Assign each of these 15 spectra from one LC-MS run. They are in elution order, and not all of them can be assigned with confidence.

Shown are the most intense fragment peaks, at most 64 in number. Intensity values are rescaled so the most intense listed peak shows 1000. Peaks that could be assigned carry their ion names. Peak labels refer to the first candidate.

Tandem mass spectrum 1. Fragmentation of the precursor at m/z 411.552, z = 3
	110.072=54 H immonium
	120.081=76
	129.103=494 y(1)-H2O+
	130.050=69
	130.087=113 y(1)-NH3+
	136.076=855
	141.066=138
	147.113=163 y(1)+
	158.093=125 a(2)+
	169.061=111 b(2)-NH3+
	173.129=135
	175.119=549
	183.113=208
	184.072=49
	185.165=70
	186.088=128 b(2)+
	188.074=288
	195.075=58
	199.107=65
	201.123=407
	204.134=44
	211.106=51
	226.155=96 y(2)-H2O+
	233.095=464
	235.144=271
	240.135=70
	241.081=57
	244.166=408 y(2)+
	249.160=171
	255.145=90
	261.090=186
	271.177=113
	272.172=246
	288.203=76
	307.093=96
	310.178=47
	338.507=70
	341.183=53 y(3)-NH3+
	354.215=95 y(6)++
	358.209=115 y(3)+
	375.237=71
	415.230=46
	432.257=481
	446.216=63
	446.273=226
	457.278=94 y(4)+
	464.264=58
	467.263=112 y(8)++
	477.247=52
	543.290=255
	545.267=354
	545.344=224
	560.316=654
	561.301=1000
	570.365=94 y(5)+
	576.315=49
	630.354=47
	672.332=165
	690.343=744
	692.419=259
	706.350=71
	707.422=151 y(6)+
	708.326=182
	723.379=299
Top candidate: ANNPEHLVNPK
Confidence: 90%
Bond coverage: 8 of 10

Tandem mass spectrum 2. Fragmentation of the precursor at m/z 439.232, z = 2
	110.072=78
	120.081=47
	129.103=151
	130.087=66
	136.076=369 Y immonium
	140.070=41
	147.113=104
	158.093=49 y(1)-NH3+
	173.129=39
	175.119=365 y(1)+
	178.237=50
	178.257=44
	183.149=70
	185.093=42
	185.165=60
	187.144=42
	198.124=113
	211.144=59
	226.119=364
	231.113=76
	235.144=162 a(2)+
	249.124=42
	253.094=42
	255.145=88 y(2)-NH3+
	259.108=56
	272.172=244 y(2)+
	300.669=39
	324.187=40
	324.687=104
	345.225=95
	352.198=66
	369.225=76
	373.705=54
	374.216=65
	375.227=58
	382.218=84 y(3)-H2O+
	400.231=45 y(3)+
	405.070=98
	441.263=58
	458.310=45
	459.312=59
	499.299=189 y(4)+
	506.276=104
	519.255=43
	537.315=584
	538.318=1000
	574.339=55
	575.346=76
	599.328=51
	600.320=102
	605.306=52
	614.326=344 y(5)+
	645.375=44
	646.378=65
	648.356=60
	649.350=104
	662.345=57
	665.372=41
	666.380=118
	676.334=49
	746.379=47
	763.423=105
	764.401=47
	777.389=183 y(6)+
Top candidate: VYDVQPR isolated at M+1
Confidence: 99%
Bond coverage: 6 of 6

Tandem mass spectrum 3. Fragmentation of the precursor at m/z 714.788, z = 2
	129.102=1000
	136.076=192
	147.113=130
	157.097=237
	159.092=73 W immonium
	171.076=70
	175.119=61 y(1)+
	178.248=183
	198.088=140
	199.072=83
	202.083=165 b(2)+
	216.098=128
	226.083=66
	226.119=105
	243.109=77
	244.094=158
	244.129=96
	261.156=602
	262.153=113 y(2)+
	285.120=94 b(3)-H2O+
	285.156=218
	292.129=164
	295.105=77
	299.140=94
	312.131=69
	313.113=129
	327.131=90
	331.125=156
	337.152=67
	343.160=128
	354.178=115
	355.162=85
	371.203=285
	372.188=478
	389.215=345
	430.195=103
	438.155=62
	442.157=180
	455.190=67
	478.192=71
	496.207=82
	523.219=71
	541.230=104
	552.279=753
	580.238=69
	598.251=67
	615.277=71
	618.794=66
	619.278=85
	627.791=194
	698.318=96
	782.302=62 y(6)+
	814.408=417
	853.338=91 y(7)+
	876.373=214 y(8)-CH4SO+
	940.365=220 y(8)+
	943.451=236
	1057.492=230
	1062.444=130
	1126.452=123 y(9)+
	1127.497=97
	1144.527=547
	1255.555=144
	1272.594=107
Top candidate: NSTWSAEEM(ox)DSR
Confidence: 90%
Bond coverage: 7 of 11

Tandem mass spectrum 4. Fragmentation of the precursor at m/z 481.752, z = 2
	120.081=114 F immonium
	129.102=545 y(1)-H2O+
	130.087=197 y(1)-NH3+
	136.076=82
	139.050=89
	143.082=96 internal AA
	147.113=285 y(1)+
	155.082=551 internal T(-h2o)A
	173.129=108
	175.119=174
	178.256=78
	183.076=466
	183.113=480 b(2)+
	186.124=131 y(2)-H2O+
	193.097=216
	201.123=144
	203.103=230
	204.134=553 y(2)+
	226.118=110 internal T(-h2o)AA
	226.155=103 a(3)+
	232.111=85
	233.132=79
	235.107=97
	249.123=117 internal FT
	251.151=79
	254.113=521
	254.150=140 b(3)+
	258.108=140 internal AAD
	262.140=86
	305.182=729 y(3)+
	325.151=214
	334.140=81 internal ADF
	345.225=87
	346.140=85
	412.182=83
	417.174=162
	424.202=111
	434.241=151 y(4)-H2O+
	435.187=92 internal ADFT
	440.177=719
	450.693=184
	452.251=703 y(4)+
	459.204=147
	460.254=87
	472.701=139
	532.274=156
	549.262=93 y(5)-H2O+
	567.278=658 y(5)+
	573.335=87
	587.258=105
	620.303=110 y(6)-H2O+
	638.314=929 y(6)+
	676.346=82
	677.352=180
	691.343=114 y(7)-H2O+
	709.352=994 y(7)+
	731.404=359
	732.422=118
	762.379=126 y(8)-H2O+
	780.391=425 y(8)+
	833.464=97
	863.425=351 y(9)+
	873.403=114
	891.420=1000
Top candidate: VT(-h2o)AAADFTGK
Confidence: 85%
Bond coverage: 9 of 9

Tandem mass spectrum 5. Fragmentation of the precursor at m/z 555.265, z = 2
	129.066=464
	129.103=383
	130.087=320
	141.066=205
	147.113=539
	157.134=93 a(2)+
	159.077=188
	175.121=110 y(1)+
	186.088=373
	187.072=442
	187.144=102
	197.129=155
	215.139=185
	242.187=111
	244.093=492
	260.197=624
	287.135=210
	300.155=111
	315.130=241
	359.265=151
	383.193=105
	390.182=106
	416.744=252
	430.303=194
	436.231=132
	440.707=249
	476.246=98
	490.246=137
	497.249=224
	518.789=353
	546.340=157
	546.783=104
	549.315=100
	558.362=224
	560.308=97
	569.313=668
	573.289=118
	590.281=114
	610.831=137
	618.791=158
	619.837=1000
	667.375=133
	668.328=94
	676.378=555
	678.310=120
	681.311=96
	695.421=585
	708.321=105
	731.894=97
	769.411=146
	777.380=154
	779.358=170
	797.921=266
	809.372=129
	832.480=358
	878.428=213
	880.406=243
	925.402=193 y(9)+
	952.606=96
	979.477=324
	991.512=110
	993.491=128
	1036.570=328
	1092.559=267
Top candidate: LASSDDFAGAR
Confidence: 35%

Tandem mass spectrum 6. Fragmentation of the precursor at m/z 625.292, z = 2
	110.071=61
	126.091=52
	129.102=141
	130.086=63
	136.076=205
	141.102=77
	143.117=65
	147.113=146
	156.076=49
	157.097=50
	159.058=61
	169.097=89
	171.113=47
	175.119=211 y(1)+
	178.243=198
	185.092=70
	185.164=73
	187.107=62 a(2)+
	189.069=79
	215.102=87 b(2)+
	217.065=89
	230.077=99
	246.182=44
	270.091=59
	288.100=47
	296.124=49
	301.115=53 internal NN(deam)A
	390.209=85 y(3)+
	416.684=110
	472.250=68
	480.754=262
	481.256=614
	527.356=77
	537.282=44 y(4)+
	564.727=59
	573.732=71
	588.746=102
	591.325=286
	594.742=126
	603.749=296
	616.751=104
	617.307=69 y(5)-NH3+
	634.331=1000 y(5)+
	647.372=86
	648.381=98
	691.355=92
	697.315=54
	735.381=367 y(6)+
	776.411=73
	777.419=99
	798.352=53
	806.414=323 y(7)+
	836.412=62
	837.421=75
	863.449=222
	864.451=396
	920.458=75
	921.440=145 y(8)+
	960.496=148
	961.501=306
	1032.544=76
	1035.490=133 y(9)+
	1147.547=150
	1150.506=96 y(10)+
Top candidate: VDNN(deam)ATPFTNR
Confidence: 55%
Also possible: VDN(deam)NATPFTNR [45%]
Same sequence; the site is what is uncertain.

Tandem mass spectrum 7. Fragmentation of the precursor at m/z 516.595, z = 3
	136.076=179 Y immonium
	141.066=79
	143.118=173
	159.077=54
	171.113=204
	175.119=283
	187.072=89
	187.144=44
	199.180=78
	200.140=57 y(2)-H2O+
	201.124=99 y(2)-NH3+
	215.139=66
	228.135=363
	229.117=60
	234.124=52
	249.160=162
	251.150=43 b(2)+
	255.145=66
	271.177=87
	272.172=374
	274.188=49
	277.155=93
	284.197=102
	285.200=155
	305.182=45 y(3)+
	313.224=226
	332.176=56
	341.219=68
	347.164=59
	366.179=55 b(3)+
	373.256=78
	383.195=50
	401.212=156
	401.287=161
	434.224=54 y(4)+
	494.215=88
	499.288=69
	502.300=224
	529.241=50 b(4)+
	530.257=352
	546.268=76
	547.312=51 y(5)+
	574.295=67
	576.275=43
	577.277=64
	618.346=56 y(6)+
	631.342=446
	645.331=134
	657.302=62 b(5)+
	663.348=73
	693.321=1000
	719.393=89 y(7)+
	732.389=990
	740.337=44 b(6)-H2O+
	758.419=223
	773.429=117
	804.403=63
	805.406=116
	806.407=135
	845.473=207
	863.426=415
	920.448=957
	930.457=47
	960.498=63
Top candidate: HIDYQTATAIESAK
Confidence: 90%
Bond coverage: 9 of 13

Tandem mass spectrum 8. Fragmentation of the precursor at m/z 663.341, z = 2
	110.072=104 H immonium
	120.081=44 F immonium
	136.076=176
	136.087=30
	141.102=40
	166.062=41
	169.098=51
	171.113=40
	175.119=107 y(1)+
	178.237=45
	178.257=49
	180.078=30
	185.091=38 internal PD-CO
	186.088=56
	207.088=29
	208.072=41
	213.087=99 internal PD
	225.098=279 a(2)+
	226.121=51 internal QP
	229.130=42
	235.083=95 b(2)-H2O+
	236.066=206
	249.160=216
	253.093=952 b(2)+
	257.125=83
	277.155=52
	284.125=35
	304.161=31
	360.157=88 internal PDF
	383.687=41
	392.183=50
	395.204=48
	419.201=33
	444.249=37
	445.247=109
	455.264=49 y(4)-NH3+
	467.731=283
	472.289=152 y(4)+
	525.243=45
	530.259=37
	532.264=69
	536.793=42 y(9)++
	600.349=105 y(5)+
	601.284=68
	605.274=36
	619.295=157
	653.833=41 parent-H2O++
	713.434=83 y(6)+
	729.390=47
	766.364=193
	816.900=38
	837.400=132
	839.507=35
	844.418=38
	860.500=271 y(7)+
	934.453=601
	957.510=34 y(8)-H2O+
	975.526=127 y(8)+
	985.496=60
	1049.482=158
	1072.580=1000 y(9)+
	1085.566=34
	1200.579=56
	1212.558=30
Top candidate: DHPDFIQPVTR isolated at M+1
Confidence: 99%
Bond coverage: 7 of 10

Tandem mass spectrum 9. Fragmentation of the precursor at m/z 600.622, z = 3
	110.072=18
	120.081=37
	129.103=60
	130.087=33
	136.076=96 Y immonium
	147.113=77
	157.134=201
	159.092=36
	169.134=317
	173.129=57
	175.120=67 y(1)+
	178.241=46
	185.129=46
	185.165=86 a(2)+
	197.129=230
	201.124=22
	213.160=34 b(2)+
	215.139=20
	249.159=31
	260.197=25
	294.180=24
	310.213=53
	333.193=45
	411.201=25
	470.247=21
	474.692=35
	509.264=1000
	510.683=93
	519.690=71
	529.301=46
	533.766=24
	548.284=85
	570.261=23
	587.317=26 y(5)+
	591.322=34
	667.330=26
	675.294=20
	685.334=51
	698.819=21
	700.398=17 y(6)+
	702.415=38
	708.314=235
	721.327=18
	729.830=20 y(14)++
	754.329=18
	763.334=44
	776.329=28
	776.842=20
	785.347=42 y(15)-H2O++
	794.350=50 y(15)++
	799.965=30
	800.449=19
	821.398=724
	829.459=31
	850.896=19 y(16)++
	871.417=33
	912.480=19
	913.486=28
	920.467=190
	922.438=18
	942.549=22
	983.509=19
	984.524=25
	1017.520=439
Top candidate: VIEYGGDGVATLSVPER and a calcium ion in place of two protons (+37.947 Da), position not fixed by the fragments
Confidence: 40%

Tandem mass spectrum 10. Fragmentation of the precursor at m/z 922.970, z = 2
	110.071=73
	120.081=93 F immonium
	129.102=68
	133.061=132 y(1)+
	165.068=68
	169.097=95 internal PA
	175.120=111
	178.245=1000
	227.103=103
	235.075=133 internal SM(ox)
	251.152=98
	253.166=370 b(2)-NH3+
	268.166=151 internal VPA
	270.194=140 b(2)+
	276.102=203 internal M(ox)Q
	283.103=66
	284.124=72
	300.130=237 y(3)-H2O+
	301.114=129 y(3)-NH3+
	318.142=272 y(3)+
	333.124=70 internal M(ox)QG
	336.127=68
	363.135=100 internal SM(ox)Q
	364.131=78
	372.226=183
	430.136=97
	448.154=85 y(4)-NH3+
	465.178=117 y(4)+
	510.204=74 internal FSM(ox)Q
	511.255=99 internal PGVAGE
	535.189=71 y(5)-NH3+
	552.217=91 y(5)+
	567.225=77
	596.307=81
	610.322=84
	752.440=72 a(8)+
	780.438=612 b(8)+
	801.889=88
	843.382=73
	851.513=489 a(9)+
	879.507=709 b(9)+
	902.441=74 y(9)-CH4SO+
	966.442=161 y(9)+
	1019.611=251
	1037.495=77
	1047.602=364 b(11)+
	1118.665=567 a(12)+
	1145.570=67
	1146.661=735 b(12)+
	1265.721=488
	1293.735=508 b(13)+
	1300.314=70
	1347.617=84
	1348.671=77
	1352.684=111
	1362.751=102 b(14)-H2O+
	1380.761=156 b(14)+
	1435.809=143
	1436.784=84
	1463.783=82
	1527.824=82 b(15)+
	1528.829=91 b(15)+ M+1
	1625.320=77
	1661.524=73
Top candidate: LRPGVAGEVPAVFSM(ox)QGN
Confidence: 99%
Bond coverage: 9 of 17

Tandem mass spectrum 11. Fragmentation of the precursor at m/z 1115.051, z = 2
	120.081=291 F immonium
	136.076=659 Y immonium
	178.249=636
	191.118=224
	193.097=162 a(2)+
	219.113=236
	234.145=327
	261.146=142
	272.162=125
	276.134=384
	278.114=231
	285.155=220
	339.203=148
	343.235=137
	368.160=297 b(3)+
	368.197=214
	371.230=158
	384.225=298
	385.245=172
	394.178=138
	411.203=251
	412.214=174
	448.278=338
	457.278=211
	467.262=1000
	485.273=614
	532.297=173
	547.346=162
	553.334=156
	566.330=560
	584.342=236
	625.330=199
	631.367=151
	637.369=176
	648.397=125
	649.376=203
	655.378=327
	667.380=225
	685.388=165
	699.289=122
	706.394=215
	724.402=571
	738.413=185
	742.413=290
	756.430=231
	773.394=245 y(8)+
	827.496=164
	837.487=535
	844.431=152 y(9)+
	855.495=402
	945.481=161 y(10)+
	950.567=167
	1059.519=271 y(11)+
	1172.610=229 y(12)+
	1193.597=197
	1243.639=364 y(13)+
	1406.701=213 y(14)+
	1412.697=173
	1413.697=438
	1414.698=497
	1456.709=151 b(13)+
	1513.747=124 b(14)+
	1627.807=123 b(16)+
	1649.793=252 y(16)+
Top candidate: YGFLVDQYALNTAGGGAGEK(ac)R
Confidence: 80%

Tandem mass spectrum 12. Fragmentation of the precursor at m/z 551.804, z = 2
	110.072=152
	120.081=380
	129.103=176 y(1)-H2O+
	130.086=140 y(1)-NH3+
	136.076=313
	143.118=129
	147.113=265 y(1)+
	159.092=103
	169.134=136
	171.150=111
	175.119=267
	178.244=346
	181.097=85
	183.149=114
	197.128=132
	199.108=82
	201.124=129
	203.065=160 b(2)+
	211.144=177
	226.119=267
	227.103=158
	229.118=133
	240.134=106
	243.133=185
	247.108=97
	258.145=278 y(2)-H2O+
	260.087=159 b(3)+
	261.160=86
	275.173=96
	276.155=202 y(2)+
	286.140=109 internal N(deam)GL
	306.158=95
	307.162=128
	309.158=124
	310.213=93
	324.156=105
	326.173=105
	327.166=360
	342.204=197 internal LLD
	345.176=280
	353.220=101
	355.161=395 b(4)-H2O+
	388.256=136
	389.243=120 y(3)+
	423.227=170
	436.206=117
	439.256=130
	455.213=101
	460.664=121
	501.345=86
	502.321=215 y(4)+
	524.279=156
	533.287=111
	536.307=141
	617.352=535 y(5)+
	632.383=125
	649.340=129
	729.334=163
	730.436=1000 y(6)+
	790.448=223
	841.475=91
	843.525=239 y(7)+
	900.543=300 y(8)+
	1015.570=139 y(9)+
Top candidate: SN(deam)GLLDLIEK
Confidence: 99%
Bond coverage: 9 of 9

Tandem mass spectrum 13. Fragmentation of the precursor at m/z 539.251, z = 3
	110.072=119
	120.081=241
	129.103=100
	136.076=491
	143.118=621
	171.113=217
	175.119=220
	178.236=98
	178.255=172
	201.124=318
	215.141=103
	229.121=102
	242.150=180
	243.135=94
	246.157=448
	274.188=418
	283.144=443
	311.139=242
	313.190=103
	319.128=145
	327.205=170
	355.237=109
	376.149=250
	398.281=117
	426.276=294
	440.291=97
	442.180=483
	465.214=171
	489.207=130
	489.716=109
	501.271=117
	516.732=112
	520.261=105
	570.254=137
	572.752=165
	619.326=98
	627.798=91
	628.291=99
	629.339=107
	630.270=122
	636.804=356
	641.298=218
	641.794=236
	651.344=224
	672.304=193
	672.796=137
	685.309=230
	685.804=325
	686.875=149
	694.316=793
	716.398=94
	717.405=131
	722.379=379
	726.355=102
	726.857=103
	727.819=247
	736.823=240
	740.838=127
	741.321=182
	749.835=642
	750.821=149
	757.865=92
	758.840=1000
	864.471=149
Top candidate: no peptide assigned

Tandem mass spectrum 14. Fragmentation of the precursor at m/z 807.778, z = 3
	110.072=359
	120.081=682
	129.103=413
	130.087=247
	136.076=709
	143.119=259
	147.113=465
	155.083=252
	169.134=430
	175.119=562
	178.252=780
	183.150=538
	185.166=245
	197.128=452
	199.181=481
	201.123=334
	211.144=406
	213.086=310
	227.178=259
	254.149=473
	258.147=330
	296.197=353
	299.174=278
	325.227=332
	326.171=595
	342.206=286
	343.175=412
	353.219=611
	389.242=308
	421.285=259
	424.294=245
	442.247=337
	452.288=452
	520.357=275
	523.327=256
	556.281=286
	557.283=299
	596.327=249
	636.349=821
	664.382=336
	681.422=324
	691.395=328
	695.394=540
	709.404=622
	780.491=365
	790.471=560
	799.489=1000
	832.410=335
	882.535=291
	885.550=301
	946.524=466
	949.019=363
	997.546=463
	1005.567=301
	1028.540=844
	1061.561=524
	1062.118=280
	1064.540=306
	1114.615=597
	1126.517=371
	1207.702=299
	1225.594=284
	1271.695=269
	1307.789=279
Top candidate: no confident match

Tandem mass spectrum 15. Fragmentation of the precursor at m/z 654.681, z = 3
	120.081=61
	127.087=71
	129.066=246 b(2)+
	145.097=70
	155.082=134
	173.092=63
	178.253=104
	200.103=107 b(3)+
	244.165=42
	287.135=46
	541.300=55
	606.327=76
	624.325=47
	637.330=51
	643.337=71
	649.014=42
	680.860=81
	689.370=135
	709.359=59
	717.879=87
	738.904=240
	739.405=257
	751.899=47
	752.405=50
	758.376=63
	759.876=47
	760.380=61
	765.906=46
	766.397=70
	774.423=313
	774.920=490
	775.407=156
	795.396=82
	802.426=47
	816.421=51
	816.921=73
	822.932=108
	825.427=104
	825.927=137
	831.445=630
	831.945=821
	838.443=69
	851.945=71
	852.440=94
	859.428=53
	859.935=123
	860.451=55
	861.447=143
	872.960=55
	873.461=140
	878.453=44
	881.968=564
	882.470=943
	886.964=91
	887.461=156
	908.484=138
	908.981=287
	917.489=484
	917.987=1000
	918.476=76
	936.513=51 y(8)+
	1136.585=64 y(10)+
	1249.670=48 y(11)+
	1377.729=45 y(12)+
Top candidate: GAATNAVQIAELLLQEGLL + a calcium ion in place of two protons (+37.947 Da) (site open)
Confidence: 35%

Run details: The sample was prepared from Moorella thermoacetica ATCC 39073. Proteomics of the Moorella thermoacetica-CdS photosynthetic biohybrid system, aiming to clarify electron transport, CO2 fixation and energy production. Sample conditions: strain: ATCC 39073. Enzyme: trypsin. Spectra were recorded on Orbitrap Fusion Lumos using HCD fragmentation.